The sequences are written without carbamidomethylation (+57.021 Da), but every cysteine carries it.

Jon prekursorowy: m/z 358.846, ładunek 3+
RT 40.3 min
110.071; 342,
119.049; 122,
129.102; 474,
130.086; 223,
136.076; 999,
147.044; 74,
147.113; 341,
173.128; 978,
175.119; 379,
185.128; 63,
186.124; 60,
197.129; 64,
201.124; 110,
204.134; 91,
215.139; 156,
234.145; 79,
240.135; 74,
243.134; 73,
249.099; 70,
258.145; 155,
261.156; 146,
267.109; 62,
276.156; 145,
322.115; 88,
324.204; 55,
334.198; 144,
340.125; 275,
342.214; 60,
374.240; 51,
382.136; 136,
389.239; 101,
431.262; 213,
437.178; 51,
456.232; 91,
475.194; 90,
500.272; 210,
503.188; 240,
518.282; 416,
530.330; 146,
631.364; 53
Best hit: YDEHVGLGGK
Probability: 99%
Modified residues: none | Calculated mass: 1073.5142 Da | Bonds covered: 8 of 9 | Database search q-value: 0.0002 | Specificity: one end was not made by the enzyme | Residues the ladder does not order: D2-E3
Ions assigned: imm(Y) at 136.076, y1-H2O at 129.102, imm(H) at 110.071, y1 at 147.113, y1-NH3 at 130.086, y5 at 431.262, y6 at 530.330, y3 at 261.156, y7++ at 334.198, int(DEH) at 382.136, y2 at 204.134, y9++ at 456.232, y2-H2O at 186.124, y4 at 374.240

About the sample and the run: The proteins were cleaved with trypsin. Instrument and fragmentation method: Orbitrap Exploris 480, HCD.